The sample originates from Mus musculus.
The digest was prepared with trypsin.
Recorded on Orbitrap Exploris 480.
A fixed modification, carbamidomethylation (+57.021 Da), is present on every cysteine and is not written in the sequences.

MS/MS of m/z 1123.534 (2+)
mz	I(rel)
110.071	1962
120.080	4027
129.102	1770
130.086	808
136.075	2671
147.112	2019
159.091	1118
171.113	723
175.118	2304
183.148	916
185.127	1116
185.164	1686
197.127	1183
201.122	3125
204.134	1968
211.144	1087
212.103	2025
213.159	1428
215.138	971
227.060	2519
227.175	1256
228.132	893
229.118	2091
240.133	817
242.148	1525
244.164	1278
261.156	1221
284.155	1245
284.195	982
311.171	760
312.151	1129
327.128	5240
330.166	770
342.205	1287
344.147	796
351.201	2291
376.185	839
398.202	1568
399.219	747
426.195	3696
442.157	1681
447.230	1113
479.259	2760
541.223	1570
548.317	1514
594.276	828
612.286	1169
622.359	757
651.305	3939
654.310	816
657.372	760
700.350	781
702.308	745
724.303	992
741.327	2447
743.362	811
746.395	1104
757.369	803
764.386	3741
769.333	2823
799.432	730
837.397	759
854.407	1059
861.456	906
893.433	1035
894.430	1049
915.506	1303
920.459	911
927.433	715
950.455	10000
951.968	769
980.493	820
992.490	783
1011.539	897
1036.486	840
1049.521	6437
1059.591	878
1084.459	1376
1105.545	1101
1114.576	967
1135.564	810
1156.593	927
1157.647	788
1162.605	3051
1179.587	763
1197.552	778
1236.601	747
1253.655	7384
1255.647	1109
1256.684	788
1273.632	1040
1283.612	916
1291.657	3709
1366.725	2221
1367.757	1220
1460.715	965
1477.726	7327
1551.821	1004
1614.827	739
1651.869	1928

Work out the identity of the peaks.
120.08 imm(F), 129.10 y1-18, 130.09 y1-17, 147.11 y1, 159.09 imm(W), 171.11 internal LG, 185.16 internal IV-28, 201.12 a2, 204.13 y2, 212.10 internal PN, 213.16 internal IV, 229.12 b2, 327.13 internal DPN, 344.15 b3, 351.20 y3, 426.20 internal PNDV, 442.16 internal DPND, 479.26 y5, 651.31 y7, 764.39 y8, 769.33 b7, 893.43 y9, 894.43 y17-18^2, 950.46 y10, 951.97 y18^2, 1049.52 y11, 1084.46 b9, 1162.61 y12, 1273.63 y13-18, 1291.66 y13, 1460.72 y14-17, 1477.73 y14

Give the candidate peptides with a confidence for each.
DLDPNDVWEIVGELGDGAFGK
Confidence in the match: 99%

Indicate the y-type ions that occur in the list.
y1, y2, y3, y5, y7, y8, y9, y10, y11, y12, y13, y14 and y18.